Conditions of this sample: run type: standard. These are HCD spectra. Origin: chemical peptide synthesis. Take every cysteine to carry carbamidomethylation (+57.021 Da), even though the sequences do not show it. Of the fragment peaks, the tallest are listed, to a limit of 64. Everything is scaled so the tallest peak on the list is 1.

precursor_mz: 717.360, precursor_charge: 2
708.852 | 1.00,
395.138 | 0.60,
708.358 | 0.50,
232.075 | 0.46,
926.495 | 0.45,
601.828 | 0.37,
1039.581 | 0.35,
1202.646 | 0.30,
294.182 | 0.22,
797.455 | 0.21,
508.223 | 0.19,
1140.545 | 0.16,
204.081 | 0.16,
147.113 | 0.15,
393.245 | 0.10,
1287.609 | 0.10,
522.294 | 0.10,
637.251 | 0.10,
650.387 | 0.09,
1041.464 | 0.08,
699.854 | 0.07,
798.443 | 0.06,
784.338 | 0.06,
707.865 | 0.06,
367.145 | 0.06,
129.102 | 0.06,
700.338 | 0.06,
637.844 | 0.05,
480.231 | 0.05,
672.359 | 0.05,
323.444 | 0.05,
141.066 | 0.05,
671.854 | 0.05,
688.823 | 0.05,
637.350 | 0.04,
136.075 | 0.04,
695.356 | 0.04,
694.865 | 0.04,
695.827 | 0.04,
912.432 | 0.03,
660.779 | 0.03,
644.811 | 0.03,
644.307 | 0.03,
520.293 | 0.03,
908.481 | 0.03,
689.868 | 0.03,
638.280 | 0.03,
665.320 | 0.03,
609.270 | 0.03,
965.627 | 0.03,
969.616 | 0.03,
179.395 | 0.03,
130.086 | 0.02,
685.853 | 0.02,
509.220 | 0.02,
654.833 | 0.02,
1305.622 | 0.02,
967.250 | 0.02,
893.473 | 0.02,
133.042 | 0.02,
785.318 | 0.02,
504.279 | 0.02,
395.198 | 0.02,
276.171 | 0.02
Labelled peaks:
147.113 y1
294.182 y2
393.245 y3
522.294 y4
650.387 y5
797.455 y6
926.495 y7
1039.581 y8
520.293 y8 2+
1202.646 y9
601.828 y9 2+
637.350 y10 2+
232.075 b2
395.138 b3
508.223 b4
784.338 b6
912.432 b7
1041.464 b8
1140.545 b9
1287.609 b10
644.307 b10 2+
129.102 y1-H2O
130.086 y1-NH3
276.171 y2-H2O
504.279 y4-H2O
908.481 y7-H2O
133.042 a1
204.081 a2
367.145 a3
480.231 a4
708.358 precursor-H2O 2+
708.852 precursor-NH3 2+
136.075 imm(Y)
644.811 b10 2+ 13C
Rank 1: CAYIEFKEVFK (99%)
Modified residues: only the fixed ones
Calculated mass: 1432.7061 Da
Observed mass: 1432.705 Da
Order taken from the database: none